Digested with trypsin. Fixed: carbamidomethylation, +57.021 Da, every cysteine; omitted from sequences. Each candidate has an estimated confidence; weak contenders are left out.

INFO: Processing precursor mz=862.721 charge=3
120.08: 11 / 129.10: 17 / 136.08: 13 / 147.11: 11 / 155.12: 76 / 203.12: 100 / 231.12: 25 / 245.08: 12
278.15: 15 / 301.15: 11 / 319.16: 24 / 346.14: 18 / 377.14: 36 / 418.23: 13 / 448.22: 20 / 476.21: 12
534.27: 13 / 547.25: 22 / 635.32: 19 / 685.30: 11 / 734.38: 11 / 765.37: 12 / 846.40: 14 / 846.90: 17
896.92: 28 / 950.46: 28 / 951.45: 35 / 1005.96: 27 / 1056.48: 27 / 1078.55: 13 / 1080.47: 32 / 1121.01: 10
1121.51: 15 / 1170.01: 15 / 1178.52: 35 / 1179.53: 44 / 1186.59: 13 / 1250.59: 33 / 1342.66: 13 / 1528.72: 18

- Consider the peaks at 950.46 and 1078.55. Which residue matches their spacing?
  Observed 128.09, residue mass 128.09, matched to lysine (K).

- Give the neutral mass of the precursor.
  Mass (neutral) 2585.141 Da, computed as (m/z − 1.00728) × 3.

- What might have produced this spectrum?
  VMDETSMTYGETYKSEVTGAQMK
Estimated probability: 99%
Not ruled out: nothing close

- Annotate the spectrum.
  y(1)-H2O 129.10, Y immonium 136.08, y(1) 147.11, a(2) 203.12, b(2) 231.12, internal DE 245.08, y(2) 278.15, b(3) 346.14, y(5) 534.27, y(6) 635.32, y(7) 734.38, y(15) 2+ 846.40, y(15) 2+ M+1 846.90, y(16) 2+ 896.92, y(9) 950.46, y(18) 2+ 1005.96, y(19) 2+ 1056.48, y(10) 1078.55, y(20) 2+ 1121.01, y(20) 2+ M+1 1121.51, y(21)-NH3 2+ 1170.01, y(21) 2+ 1178.52, y(12) 1342.66, y(14) 1528.72